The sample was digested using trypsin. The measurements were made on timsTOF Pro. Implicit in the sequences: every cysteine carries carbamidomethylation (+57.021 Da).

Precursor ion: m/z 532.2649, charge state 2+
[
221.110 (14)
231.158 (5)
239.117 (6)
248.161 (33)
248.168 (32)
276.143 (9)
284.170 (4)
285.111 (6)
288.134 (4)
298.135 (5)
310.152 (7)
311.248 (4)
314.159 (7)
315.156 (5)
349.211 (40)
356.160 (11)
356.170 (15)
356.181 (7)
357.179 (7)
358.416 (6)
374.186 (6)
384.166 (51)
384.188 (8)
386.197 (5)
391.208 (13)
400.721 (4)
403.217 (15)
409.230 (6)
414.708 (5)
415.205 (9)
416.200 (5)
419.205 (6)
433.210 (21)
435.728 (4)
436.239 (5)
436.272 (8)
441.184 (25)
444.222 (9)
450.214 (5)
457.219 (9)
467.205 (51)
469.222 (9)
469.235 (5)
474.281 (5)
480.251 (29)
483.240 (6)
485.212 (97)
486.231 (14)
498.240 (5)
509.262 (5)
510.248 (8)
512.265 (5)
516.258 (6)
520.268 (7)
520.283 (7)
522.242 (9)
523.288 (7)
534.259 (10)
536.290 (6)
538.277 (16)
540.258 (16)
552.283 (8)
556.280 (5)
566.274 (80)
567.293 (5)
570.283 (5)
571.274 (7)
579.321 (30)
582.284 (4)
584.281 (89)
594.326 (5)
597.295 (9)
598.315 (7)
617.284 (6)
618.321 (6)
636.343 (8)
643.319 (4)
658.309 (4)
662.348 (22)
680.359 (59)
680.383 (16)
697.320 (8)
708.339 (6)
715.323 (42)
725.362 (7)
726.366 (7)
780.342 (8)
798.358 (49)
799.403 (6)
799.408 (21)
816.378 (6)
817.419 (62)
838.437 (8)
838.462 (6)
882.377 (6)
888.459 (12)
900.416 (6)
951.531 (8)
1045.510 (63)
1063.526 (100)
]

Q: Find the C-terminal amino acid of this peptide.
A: Lysine [K].

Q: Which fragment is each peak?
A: y2 +TK 248.161, y3 +T 349.211, y4 +M 480.251, y5 +V 579.321, y6 +T 680.359, y7 +H 817.419, y8 +A 888.459, b3 +[+27.9949]-FAH 384.166, b4 +T 485.212, b5 +V 584.281, b6 +M 715.323, b7 +T 816.378, y6-H2O 662.348, y7-H2O 799.408, y8-H2O^2 435.728, b4-H2O 467.205, b5-H2O 566.274, b6-H2O 697.320, b7-H2O 798.358, b8-H2O^2 450.214, a3 356.170, a4 457.219, p 1063.526, internal AHT 310.152, internal TVMT 433.210, internal HTVM 469.222

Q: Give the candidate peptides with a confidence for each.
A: [+27.9949]-FAHTVMTTK, probability 90%

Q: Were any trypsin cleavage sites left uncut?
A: None were missed.

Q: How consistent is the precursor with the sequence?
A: By calculation the m/z is 532.2657, which means an error of -1.5 ppm.

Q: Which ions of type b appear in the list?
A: b3, b4, b5, b6 and b7.

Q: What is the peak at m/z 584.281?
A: Identity of m/z 584.281: b5 - the first 5 residues (FAHTV), charge 1+.